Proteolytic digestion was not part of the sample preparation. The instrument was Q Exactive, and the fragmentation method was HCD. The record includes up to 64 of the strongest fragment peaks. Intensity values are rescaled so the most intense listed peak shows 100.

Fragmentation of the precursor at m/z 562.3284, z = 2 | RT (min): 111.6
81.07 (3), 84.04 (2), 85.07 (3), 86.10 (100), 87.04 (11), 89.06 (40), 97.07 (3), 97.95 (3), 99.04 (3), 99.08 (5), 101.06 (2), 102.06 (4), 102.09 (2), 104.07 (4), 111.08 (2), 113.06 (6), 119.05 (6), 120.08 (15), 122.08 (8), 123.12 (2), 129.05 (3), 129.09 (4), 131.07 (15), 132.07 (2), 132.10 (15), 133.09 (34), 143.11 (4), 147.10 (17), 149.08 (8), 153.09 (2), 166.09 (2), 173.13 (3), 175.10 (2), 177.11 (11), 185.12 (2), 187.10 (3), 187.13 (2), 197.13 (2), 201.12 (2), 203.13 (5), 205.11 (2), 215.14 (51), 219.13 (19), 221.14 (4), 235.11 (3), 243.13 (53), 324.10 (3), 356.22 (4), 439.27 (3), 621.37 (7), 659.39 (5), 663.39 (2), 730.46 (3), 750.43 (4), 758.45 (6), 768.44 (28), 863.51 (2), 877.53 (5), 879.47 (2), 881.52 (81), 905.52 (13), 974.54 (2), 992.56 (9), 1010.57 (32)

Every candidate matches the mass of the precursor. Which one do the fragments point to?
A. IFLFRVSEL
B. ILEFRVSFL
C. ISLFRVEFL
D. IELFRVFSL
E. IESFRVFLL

IELFRVFSL, labeled D. For the b and y ions, the match counts are 5 for A, 8 for B, 5 for C, 12 for D and 6 for E.

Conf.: 99%
Marked peaks: {"84.04": "imm(E-H2O)", "86.10": "imm(L/I)", "102.06": "imm(E)", "120.08": "imm(F)", "132.10": "y1", "201.12": "y2-H2O", "215.14": "a2", "219.13": "y2", "235.11": "internal FS", "243.13": "b2", "356.22": "b3", "621.37": "y5", "659.39": "b5", "730.46": "a6", "750.43": "y6-H2O", "758.45": "b6", "768.44": "y6", "863.51": "y7-H2O", "877.53": "a7", "881.52": "y7", "905.52": "b7", "974.54": "b8-H2O", "992.56": "b8", "1010.57": "y8"}